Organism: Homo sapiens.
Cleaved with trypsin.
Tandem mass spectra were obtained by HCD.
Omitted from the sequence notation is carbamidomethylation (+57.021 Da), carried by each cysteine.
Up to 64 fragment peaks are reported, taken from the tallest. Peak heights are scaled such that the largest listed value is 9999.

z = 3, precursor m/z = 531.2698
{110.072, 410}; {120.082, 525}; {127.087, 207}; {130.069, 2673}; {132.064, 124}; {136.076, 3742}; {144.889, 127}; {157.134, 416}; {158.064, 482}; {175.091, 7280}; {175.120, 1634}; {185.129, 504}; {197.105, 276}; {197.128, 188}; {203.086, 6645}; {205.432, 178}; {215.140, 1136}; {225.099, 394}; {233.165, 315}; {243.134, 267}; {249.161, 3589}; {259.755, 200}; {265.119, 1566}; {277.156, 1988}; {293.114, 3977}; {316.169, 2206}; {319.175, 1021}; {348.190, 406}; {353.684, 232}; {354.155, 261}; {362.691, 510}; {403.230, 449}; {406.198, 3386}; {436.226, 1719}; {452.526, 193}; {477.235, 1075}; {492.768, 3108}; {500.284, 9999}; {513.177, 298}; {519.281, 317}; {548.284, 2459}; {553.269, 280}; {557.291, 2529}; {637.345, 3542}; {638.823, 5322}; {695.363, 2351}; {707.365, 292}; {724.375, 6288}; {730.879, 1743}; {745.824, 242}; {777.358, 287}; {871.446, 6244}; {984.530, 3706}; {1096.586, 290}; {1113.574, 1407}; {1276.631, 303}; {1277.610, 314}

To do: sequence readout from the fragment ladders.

At charge 3+, a precursor m/z of 531.2698 gives a neutral mass of 1590.788 Da.

The y series goes from the C-terminus, and its starting value is water plus a proton (19.018):
y1 175.120: +156.102 = R
y3 403.230: +228.110 = possibly D + L/I, or E + V, or M + P (order not shown)
y4 500.284: +97.054 = P
y5 637.345: +137.061 = H
y6 724.375: +87.030 = S
y7 871.446: +147.071 = F
y8 984.530: +113.084 = L/I
y9 1113.574: +129.044 = E
y10 1276.631: +163.057 = Y
Going from the last y ion to the whole peptide (MH+): 315.16 = a gap (residues unknown)

b series, N-terminal residue first, counted from a proton (1.007):
b2 203.086: +202.079 = possibly A + M, or D + S, or T + T (order not shown)
b3 316.169: +113.083 = L/I

So far the sequence reads (202.079 Da)LYELFSHP(228.110 Da)R, with masses in place of the unread parts. Each L may be isoleucine.

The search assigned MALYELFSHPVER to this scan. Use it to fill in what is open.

- MA: calculated 202.078, observed 202.079
- VE: calculated 228.111, observed 228.110
The whole peptide comes to 1590.786 Da, against 1590.788 measured.

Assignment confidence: 99%
Ion assignments:
110.072,imm(H)
120.082,imm(F)
136.076,imm(Y)
157.134,int(AL-CO)
175.091,a2+
175.120,y1+
185.129,int(AL)
197.105,int(SH-CO)
197.128,int(PV)
203.086,b2+
215.140,int(EL-CO)
225.099,int(SH)
243.134,int(EL)
249.161,int(LY-CO)
265.119,int(YE-CO)
277.156,int(LY)
293.114,int(YE)
316.169,b3+
319.175,y5++
348.190,int(ALY)
353.684,y6-H2O++
362.691,y6++
403.230,y3+
406.198,int(LYE)
436.226,y7++
477.235,int(ALYE)
492.768,y8++
500.284,y4+
519.281,int(LYEL)
548.284,y9-H2O++
553.269,int(YELF)
557.291,y9++
637.345,y5+
638.823,y10++
695.363,y11++
724.375,y6+
730.879,y12++
871.446,y7+
984.530,y8+
1113.574,y9+
1276.631,y10+